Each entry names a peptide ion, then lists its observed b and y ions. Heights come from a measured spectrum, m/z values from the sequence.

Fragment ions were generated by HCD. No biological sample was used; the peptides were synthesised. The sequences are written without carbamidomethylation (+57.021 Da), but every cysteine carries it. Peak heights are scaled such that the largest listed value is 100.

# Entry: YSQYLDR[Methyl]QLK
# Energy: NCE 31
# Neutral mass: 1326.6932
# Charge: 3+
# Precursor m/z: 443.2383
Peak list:
(147.113 21) y1; (251.103 11) b2; (260.197 7) y2; (279.690 8) y4^2+; (337.203 7) y5^2+;
(379.161 11) b3; (393.745 13) y6^2+; (475.277 44) y7^2+; (539.306 16) y8^2+; (558.372 20) y4;
(582.822 100) y9^2+; (673.399 24) y5; (786.483 38) y6; (949.547 55) y7

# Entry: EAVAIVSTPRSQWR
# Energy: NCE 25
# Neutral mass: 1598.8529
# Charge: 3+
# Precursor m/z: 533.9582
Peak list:
(201.087 12) b2; (300.155 5) b3; (371.193 2) b4; (415.225 1) y6^2+; (465.749 3) y7^2+;
(509.265 27) y8^2+; (558.799 100) y9^2+; (615.341 54) y10^2+; (650.860 63) y11^2+; (700.394 21) y12^2+;
(735.912 2) y13^2+

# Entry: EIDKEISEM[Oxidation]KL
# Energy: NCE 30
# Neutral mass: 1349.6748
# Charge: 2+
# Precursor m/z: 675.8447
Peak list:
(243.134 31) b2; (260.197 100) y2; (358.161 12) b3; (407.232 69) y3; (486.256 31) b4;
(497.268 44) y8^2+; (536.275 19) y4; (554.781 75) y9^2+; (610.297 38) b10^2+; (611.323 31) y10^2+;
(615.298 44) b5; (623.307 100) y5; (728.383 56) b6; (736.391 62) y6; (815.415 12) b7;
(865.434 56) y7; (944.457 31) b8; (993.529 25) y8; (1091.493 31) b9; (1108.555 62) y9

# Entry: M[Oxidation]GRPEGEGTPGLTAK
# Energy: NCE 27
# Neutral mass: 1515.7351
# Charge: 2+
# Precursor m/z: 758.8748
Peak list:
(147.113 39) y1; (218.150 43) y2; (319.198 61) y3; (361.165 17) b3; (432.282 9) y4;
(543.238 17) b11^2+; (586.356 83) y6; (587.261 26) b5; (599.780 13) b12^2+; (650.304 26) b13^2+;
(744.425 17) y8; (773.325 17) b7; (930.489 30) y10; (931.394 100) b9; (1085.468 17) b11;
(1156.584 30) y12; (1198.552 43) b12; (1299.600 30) b13; (1370.637 26) b14

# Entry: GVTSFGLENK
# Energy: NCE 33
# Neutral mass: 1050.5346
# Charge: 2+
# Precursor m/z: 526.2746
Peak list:
(147.113 13) y1; (157.097 100) b2; (258.145 30) b3; (261.156 72) y2; (345.177 3) b4;
(354.190 17) y6^2+; (390.198 32) y3; (397.706 3) y7^2+; (448.230 6) y8^2+; (492.245 1) b5;
(503.282 17) y4; (560.304 97) y5; (707.372 82) y6; (794.404 65) y7; (895.452 82) y8;
(905.436 2) b9

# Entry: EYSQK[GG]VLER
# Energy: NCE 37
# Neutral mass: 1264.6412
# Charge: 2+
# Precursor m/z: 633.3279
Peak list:
(175.119 70) y1; (293.113 9) b2; (304.162 31) y2; (417.246 67) y3; (487.275 6) y7^2+;
(516.314 84) y4; (750.342 18) b5; (758.452 66) y5; (886.510 30) y6; (973.543 100) y7

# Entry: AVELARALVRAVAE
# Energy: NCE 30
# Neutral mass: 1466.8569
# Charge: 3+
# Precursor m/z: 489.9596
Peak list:
(148.060 4) y1; (171.113 8) b2; (219.098 2) y2; (300.155 1) b3; (492.801 3) y9^2+;
(528.320 6) y10^2+; (575.856 3) b11^2+; (584.862 21) y11^2+; (625.391 3) b12^2+; (640.378 8) b6;
(644.373 3) y6; (649.383 100) y12^2+; (660.909 3) b13^2+; (698.917 17) y13^2+